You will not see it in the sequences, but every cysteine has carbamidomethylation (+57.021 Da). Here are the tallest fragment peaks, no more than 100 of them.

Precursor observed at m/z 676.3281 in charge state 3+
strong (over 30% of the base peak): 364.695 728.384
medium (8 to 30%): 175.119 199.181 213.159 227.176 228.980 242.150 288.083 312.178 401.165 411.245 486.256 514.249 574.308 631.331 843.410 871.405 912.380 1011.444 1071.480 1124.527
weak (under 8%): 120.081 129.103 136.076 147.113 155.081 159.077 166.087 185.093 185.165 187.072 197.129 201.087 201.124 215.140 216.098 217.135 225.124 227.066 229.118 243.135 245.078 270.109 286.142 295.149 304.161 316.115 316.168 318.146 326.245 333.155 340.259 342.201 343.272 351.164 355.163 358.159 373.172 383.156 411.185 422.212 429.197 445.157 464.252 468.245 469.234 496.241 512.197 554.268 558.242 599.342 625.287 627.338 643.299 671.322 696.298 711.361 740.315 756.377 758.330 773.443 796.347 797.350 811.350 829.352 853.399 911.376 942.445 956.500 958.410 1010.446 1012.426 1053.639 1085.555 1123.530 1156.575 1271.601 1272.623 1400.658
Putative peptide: LN[+0.9840]GDIIEDAEIDPGYVHR
Confidence in the match: 98%
Calculated mass: 2025.9643 Da; Bond coverage: 16 of 17; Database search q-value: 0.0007; Order taken from the database: L1-N2
Fragment ions:
ion	m/z
Y immonium	136.076
internal PG	155.081
internal DA-CO	159.077
y1+	175.119
internal DA	187.072
internal II-CO	199.181
internal AE	201.087
a2+	201.124
internal IE-CO	215.140
internal IE-H2O	225.124
internal ED-H2O	227.066
internal II	227.176
b2+	229.118
internal IE	243.135
internal ED	245.078
internal DPG	270.109
b3+	286.142
internal N[+0.9840]GD	288.083
y2-NH3+	295.149
y2+	312.178
internal EDA	316.115
y5++	316.168
internal PGY	318.146
internal DII	342.201
internal IED	358.159
y6++	364.695
a4+	373.172
b4-H2O+	383.156
b4+	401.165
y3+	411.245
y7++	422.212
internal IEDA	429.197
internal EDAE	445.157
a5+	486.256
b5-H2O+	496.241
b5+	514.249
internal PGYVH	554.268
y4+	574.308
a6+	599.342
b6+	627.338
y5+	631.331
y6-NH3+	711.361
y6+	728.384
b7+	756.377
y7+	843.410
b8-H2O+	853.399
b8+	871.405
b9+	942.445
y8+	956.500
b10+	1071.480
y10+	1156.575
y11+	1271.601
y12+	1400.658

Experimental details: Protein digestion was performed with trypsin. Tandem mass spectra were obtained on Orbitrap Exploris 480 by means of HCD fragmentation.